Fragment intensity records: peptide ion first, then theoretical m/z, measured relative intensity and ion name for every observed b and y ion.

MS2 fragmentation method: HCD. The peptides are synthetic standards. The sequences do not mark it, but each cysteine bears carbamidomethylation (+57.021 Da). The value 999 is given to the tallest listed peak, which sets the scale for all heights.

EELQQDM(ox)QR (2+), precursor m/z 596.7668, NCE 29
175.12|90 y1
259.09|509 b2
303.18|80 y2
372.18|80 b3
411.18|170 y6++
450.21|370 y3
467.72|300 y7++
500.24|20 b4
565.24|559 y4
693.30|999 y5
821.36|569 y6
934.44|310 y7

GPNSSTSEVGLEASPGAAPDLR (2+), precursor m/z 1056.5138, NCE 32
155.08|40 b2
175.12|80 y1
269.12|50 b3
288.20|719 y2
356.16|90 b4
403.23|20 y3
443.19|40 b5
500.28|250 y4
544.24|20 b6
571.32|150 y5
631.27|10 b7
642.36|40 y6
699.38|50 y7
760.31|60 b8
796.43|629 y8
859.38|50 b9
883.46|320 y9
916.40|20 b10
954.50|380 y10
1029.48|20 b11
1083.54|360 y11
1158.53|20 b12
1196.63|160 y12
1229.56|10 b13
1253.65|999 y13
1316.60|20 b14
1352.72|400 y14
1481.76|160 y15
1568.79|250 y16
1669.84|150 y17
1756.87|90 y18
1843.90|50 y19
1957.95|30 y20

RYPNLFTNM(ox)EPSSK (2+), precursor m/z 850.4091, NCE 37
147.11|300 y1
234.14|559 y2
320.17|170 b2
321.18|370 y3
418.23|999 y4
446.74|110 b7++
531.27|170 b4
547.27|110 y5
644.35|240 b5
791.42|260 b6
892.47|150 b7
1006.51|210 b8
1282.59|160 b10